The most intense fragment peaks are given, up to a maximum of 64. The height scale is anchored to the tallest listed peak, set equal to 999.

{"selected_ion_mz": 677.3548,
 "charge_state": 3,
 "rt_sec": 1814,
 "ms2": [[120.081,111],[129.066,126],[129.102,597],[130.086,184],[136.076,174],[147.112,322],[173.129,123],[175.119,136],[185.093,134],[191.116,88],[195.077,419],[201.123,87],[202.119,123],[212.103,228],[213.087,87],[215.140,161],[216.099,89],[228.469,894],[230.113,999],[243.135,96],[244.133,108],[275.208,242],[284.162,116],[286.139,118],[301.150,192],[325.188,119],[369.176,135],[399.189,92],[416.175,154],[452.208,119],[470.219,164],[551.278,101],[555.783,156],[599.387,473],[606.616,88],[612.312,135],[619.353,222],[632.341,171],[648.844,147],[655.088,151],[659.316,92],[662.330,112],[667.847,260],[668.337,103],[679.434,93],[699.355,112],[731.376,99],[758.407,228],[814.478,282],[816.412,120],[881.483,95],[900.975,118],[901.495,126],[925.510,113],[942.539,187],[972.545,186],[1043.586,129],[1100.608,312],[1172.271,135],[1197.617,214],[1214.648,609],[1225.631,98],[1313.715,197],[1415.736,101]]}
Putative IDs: {"TQADVTTVNGTQTNPNIKK": "99%"}
Formula: C84H144N26O32
Calculated mass: 2029.0440 Da
Mass error: -0.7 ppm
Matched intensity: 54%
Bond coverage: 13 of 18
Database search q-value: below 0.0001
From protein: Cytoskeleton-associated protein 2-like (CKAP2L, Q8IYA6)
Position in protein: 439-457
Organism: Homo sapiens
Precursor neutral mass: 2029.043 Da
Residues whose order the peaks leave open: T1-Q2, T13-N14, P15-I17
Matched peaks:
147.112,y1
275.208,y2
599.387,y5
814.478,y7
942.539,y8
1043.586,y9
1100.608,y10
1214.648,y11
1313.715,y12
758.407,y14^2
900.975,y17^2
230.113,b2
301.150,b3
416.175,b4
816.412,b8
129.102,y1-H2O
130.086,y1-NH3
925.510,y8-NH3
1197.617,y11-NH3
648.844,y12-NH3^2
212.103,b2-H2O
213.087,b2-NH3
202.119,a2
173.129,internal VT-CO
201.123,internal VT
216.099,internal TN
286.139,internal ADV
325.188,internal PNI

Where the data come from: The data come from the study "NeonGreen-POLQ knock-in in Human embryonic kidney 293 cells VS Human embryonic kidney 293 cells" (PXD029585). organism=Homo sapiens. The sample: strain: HEK-293T; material: nuclear extract; extract: mNeonGreen-Trap immunoprecipitation. Protease: trypsin. Instrument: Orbitrap Exploris 480; fragmentation: HCD.